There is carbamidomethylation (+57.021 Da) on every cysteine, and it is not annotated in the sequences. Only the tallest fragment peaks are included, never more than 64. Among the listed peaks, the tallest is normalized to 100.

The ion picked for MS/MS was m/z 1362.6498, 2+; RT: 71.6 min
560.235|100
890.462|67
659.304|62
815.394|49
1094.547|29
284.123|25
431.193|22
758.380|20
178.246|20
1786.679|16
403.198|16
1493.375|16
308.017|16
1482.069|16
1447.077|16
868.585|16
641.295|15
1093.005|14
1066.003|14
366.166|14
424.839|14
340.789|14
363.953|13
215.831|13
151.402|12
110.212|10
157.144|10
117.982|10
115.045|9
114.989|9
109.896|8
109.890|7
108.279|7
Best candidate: [Delta:H(2)C(2)]-EAGFEVVGMVASYTYGFPVAEEAFK
Probability: 40%
Measured neutral mass: 2723.285 Da
Matched peaks: {"b5": 560.235, "y8": 890.462, "b6": 659.304, "b8": 815.394, "y10": 1094.547, "b3": 284.123, "b4": 431.193, "a4": 403.198, "b6-H2O": 641.295}

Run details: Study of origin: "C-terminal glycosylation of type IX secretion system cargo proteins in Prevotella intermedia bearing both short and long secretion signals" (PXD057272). Sample: Prevotella intermedia ATCC 25611 = DSM 20706. The sample: strain: ATCC 25611; medium: brain-heart infusion and tryptic soy broth with hemin, vitamin K and cysteine; time: 24 h growth. The enzyme used for digestion was trypsin. Spectra from Orbitrap Fusion Lumos.